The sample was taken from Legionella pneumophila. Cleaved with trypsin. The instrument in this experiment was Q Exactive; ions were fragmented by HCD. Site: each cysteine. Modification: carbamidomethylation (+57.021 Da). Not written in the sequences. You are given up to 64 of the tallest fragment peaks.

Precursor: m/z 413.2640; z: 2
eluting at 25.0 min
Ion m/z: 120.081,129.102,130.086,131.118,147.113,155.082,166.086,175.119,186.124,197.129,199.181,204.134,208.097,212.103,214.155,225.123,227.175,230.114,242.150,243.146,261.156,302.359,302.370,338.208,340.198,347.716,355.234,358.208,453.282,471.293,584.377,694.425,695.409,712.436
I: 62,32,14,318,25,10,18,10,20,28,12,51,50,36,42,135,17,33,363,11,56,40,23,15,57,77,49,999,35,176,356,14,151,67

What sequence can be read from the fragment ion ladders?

Precursor m/z 413.2640 at 2+ works out to 824.513 Da neutral mass.

y ladder from the C-terminus, baseline water + proton = 19.018:
y1 147.113: +128.095 = K
y2 204.134: +57.021 = G
y3 261.156: +57.022 = G
y4 358.208: +97.052 = P
y5 471.293: +113.085 = L/I
y6 584.377: +113.084 = L/I
y7 712.436: +128.059 = Q
Gap from the last y ion to MH+: 113.08 = L/I

b ladder, read from the N-terminal end, beginning with a proton (1.007):
b2 242.150: +241.143 = a gap that could be L/I + Q
b3 355.234: +113.084 = L/I

The spectrum matches LQILPGGK, whose calculated mass is 824.512 Da. The steps do not tell L from I, so the letters chosen there are not shown by the ladders.

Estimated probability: 99%
Assigned peaks: 129.102 -> y1-H2O; 130.086 -> y1-NH3; 147.113 -> y1; 155.082 -> int PG; 186.124 -> y2-H2O; 199.181 -> int IL-CO; 204.134 -> y2; 212.103 -> int PGG; 214.155 -> a2; 225.123 -> b2-NH3; 227.175 -> int IL; 242.150 -> b2; 243.146 -> y3-H2O; 261.156 -> y3; 338.208 -> b3-NH3; 340.198 -> y4-H2O; 355.234 -> b3; 358.208 -> y4; 471.293 -> y5; 584.377 -> y6; 695.409 -> y7-NH3; 712.436 -> y7